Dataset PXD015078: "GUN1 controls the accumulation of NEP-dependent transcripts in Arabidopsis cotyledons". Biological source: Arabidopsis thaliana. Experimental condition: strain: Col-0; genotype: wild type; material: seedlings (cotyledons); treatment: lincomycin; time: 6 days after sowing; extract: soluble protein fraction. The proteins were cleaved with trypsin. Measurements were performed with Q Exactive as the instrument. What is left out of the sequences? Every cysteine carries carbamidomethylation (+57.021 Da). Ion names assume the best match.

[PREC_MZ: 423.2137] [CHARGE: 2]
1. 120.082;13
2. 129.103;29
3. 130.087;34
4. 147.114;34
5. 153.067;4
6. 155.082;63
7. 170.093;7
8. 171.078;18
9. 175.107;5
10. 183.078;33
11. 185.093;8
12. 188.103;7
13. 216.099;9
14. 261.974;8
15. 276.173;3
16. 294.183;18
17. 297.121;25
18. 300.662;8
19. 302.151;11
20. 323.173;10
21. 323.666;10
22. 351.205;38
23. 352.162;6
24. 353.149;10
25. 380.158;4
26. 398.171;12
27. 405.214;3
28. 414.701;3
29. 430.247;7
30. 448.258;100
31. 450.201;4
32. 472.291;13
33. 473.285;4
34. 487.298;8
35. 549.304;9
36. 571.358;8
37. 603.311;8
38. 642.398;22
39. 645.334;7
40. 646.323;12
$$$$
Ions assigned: 147.114 (y1+ +K) | 294.183 (y2+ +F) | 351.205 (y3+ +G) | 448.258 (y4+ +P) | 549.304 (y5+ +T) | 183.078 (b2+ +[-17.0265]-QA) | 297.121 (b3+ +N) | 398.171 (b4+ +T) | 129.103 (y1-H2O+) | 130.087 (y1-NH3+) | 276.173 (y2-H2O+) | 430.247 (y4-H2O+) | 645.334 (y6-H2O+) | 646.323 (y6-NH3+) | 323.173 (y6-H2O++) | 323.666 (y6-NH3++) | 380.158 (b4-H2O+) | 155.082 (a2+) | 414.701 (p-NH3++) | 188.103 (internal-NT-CO) | 216.099 (internal-NT) | 302.151 (internal-PGF) | 120.082 (immonium F)
Candidate peptides:
1. [-17.0265]-QANTPGFK	0.99
PTMs: cyclisation to pyroglutamate on the N-terminus; Formula: C38H56N10O12; Share of listed intensity explained: 77%; Bond coverage: 6 of 7; Measured neutral mass: 844.413 Da